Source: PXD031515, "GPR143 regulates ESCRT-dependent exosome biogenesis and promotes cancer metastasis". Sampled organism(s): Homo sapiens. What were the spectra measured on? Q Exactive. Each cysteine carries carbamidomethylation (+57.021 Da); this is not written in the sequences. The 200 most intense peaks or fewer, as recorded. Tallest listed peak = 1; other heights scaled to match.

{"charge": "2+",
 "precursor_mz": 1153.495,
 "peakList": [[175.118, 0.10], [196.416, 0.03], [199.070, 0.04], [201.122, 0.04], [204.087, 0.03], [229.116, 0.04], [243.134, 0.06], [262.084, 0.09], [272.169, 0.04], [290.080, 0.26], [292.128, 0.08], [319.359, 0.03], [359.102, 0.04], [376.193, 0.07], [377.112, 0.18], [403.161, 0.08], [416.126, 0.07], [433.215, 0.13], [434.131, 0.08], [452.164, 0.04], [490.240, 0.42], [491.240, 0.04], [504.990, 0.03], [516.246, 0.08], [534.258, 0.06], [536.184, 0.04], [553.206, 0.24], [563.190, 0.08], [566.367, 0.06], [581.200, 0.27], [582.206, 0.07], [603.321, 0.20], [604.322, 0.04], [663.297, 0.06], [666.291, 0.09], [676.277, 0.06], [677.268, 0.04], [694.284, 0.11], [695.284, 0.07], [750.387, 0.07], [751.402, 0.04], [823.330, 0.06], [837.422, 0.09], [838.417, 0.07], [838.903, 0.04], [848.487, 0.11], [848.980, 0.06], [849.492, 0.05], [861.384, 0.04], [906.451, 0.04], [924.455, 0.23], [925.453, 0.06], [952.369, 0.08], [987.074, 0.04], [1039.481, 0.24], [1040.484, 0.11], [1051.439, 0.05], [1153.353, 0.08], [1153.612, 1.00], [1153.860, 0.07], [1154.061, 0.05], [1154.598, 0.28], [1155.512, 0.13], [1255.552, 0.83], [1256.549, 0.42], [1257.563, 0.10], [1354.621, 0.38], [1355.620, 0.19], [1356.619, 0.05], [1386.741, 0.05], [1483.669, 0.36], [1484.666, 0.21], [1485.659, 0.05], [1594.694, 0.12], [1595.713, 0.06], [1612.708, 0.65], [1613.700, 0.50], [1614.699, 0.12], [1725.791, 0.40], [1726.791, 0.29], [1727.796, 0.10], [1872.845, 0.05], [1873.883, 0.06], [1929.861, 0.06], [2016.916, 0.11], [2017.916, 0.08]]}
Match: CESGFIEEVTDDSSFLGGGGSR
ID confidence: 99%
PTMs: only the fixed ones
Backbone bonds with an ion: 17 of 21
Protein's organism: Homo sapiens
Neutral mass: 2304.975 Da
Residues the ladder does not order: C1-E2, T10-D11, G19-S21
Fragment ions:
- 175.118: y1
- 201.122: int(VT)
- 229.116: int(EV)
- 243.134: int(IE)
- 262.084: a2
- 290.080: b2
- 292.128: int(SGF)
- 359.102: b3-H2O
- 376.193: y4
- 377.112: b3
- 416.126: b4-H2O
- 433.215: y5
- 434.131: b4
- 490.240: y6
- 491.240: y6 isotope
- 553.206: a5
- 563.190: b5-H2O
- 581.200: b5
- 582.206: b5 isotope
- 603.321: y7
- 604.322: y7 isotope
- 666.291: a6
- 676.277: b6-H2O
- 694.284: b6
- 695.284: b6 isotope
- 750.387: y8
- 751.402: y8 isotope
- 823.330: b7
- 837.422: y9
- 838.417: y9 isotope
- 906.451: y10-H2O
- 924.455: y10
- 925.453: y10 isotope
- 952.369: b8
- 1039.481: y11
- 1040.484: y11 isotope
- 1051.439: b9
- 1255.552: y13
- 1256.549: y13 isotope
- 1257.563: y13 2nd isotope
- 1354.621: y14
- 1355.620: y14 isotope
- 1356.619: y14 2nd isotope
- 1483.669: y15
- 1484.666: y15 isotope
- 1485.659: y15 2nd isotope
- 1594.694: y16-H2O
- 1595.713: y16-H2O isotope
- 1612.708: y16
- 1613.700: y16 isotope
- 1614.699: y16 2nd isotope
- 1725.791: y17
- 1726.791: y17 isotope
- 1727.796: y17 2nd isotope
- 1872.845: y18
- 1929.861: y19
- 2016.916: y20
- 2017.916: y20 isotope